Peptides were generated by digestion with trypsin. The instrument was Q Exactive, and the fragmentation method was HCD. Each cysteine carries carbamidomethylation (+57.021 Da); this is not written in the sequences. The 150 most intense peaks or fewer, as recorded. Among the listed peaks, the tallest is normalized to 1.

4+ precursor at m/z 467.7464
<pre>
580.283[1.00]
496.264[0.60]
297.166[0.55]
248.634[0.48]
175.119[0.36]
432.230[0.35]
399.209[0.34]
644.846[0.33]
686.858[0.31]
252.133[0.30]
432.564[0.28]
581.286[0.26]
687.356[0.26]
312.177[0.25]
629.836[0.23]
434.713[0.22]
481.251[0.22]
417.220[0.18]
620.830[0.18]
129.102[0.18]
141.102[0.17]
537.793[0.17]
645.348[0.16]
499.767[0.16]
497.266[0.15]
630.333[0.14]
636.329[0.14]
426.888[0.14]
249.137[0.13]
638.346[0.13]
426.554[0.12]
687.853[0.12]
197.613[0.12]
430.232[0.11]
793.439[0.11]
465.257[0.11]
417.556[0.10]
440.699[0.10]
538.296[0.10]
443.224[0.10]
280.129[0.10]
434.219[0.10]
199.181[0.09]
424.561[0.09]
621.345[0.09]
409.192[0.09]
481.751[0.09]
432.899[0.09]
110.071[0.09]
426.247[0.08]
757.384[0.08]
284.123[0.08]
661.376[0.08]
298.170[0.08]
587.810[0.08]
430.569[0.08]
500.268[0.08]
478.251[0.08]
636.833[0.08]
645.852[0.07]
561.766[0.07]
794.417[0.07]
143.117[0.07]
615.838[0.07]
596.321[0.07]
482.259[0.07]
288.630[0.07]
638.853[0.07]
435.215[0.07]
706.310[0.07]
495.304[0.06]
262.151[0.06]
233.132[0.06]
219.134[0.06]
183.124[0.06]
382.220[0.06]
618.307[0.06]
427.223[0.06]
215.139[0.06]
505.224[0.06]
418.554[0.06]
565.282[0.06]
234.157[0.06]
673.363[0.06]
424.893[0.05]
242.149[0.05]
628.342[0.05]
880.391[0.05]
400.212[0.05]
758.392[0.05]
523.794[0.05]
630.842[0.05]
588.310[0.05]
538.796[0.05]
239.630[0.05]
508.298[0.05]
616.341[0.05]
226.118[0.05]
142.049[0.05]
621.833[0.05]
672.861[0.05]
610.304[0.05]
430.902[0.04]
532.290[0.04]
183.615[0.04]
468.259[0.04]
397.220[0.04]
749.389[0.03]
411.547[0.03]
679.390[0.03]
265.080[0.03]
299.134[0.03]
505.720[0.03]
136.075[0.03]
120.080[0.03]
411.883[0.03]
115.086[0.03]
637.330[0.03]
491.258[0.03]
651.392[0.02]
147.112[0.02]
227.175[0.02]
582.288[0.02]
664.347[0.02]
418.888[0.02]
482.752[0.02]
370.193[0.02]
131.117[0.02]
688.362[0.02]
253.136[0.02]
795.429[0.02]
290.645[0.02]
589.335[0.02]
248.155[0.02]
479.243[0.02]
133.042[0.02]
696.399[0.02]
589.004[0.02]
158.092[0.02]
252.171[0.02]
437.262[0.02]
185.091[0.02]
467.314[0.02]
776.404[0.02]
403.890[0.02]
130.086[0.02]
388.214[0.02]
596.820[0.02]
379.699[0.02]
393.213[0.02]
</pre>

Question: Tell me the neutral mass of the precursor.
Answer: 1866.956 Da, calculated as (m/z − 1.00728) × 4.

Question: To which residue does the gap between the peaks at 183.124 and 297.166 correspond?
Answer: Peak-to-peak difference 114.042; matches asparagine (N), residue mass 114.043.

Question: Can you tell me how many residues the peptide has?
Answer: Residue count: 16.

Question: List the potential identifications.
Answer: [Delta:H(2)C(2)]-RNPADPQRIPSNPSHR
Estimated probability: 85%
Also possible: another sequence or form (prob. 15%)

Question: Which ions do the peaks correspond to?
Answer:
immonium H: 110.071
y1-NH3: 158.092
y1: 175.119
b1: 183.124
int. PS: 185.091
b3^2+: 197.613
int. PQ: 226.118
b4^2+: 233.132
y4-H2O^2+: 239.630
y4^2+: 248.634
y4^2+ isotope: 249.137
int. PAD: 284.123
b5^2+: 290.645
b2: 297.166
b2 isotope: 298.170
int. PSN: 299.134
y2: 312.177
int. PQR: 382.220
y3: 399.209
y3 isotope: 400.212
y11^3+: 430.232
y11^3+ isotope: 430.569
y11^3+ 2nd isotope: 430.902
a4: 437.262
b4: 465.257
y4-H2O: 478.251
b8^2+: 481.251
b8^2+ isotope: 481.751
int. PQRI: 495.304
y4: 496.264
y4 isotope: 497.266
y9^2+: 532.290
b9^2+: 537.793
b9^2+ isotope: 538.296
b9^2+ 2nd isotope: 538.796
b15^3+: 565.282
b5: 580.283
b5 isotope: 581.286
b5 2nd isotope: 582.288
y10-NH3^2+: 587.810
y10-NH3^2+ isotope: 588.310
y10^2+: 596.321
y10^2+ isotope: 596.820
y5: 610.304
b11-H2O^2+: 620.830
b11^2+: 629.836
b11^2+ isotope: 630.333
y11-NH3^2+: 636.329
y11-NH3^2+ isotope: 636.833
y11-NH3^2+ 2nd isotope: 637.330
y11^2+: 644.846
y11^2+ isotope: 645.348
y11^2+ 2nd isotope: 645.852
int. PQRIPS: 679.390
b12^2+: 686.858
b12^2+ isotope: 687.356
b12^2+ 2nd isotope: 687.853

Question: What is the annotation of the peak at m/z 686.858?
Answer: The peak at m/z 686.858 is the ion b12^2+, which here means the first 12 residues (RNPADPQRIPSN), charge 2+.